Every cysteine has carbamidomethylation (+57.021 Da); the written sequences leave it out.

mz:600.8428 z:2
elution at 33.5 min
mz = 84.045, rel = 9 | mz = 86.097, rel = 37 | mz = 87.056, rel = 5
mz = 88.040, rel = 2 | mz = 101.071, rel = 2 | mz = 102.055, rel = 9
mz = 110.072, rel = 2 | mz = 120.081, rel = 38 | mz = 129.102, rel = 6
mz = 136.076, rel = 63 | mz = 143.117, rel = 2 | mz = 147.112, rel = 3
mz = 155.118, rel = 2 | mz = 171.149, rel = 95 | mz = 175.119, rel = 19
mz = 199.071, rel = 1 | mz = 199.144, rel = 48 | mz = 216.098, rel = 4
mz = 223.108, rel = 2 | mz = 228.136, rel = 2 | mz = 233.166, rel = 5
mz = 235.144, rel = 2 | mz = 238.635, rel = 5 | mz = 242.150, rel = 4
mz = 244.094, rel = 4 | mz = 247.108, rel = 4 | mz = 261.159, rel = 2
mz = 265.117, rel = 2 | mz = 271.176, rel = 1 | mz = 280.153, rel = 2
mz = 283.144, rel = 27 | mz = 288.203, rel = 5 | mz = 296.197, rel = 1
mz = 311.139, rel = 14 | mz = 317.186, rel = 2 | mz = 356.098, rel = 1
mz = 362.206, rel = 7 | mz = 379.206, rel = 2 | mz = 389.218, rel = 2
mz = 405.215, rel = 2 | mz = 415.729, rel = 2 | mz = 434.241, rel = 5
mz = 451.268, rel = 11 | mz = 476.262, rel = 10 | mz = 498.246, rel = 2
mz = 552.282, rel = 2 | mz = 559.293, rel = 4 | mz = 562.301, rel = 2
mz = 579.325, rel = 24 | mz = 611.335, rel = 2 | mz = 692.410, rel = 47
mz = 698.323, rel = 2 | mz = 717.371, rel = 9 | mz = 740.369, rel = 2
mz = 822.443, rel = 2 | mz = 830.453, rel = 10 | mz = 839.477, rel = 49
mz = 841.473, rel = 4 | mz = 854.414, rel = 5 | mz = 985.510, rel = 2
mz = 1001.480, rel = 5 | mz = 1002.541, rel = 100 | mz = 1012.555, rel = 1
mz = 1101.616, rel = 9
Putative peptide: VVYFLQYIR 0.99
PTMs: none
Formula: C60H89N13O13
Calculated mass: 1199.6703 Da
Precursor error: +0.6 ppm
Matched intensity: 83%
Bond coverage: 8 of 8
Protein: Protein sel-1 homolog 1 (SEL1L, Q9UBV2)
Position in protein: 714-722
Organism: Homo sapiens
Residues whose order the peaks leave open: none
Fragment ions: 84.045 = Q-NH3 immonium, 86.097 = L/I immonium, 101.071 = Q immonium, 120.081 = F immonium, 136.076 = Y immonium, 171.149 = a2, 175.119 = y1, 199.144 = b2, 233.166 = internal FL-CO, 242.150 = internal LQ, 261.159 = internal FL, 271.176 = y2-NH3, 283.144 = internal YF-CO, 288.203 = y2, 311.139 = internal YF, 362.206 = b3, 389.218 = internal FLQ, 405.215 = internal LQY, 434.241 = y3-NH3, 451.268 = y3, 552.282 = internal YFLQ, 562.301 = y4-NH3, 579.325 = y4, 692.410 = y5, 839.477 = y6, 985.510 = y7-NH3, 1002.541 = y7, 1101.616 = y8

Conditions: Organism: Homo sapiens. Sample details: run type: fraction series; strain: Hep3B; material: cells; health: hepatocellular carcinoma; method: Q Exactive, data-dependent LC-MS/MS; fraction: fraction 23. The fragments were produced by HCD.